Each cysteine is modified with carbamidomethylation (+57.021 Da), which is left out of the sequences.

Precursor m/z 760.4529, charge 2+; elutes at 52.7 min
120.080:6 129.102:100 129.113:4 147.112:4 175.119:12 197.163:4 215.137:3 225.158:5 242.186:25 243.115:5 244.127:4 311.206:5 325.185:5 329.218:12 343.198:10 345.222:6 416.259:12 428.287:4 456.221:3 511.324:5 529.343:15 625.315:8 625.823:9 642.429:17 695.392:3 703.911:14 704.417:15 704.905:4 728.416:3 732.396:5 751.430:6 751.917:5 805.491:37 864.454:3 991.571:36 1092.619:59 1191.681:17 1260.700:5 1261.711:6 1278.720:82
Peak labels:
mz,ion
175.12,y1
345.22,y3
416.26,y4
642.43,y6
805.49,y7
1092.62,y9
1191.68,y10
1278.72,y11
703.91,y12 2+
242.19,b2
329.22,b3
428.29,b4
1260.70,y11-H2O
695.39,y12-NH3 2+
225.16,b2-NH3
311.21,b3-H2O
511.32,b5-H2O
129.11,Imm-R
704.42,y12 2+ isotope
1261.71,y11-H2O isotope
Sequence: LKSVTWYLLAGLR
Match confidence: 0.99
Competing matches: none in contention
Modifications: none; Formula: C73H118N18O17; Monoisotopic mass: 1518.8922 Da

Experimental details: Experimental condition: run type: standard. Dissociation method: HCD. The peptides are synthetic standards.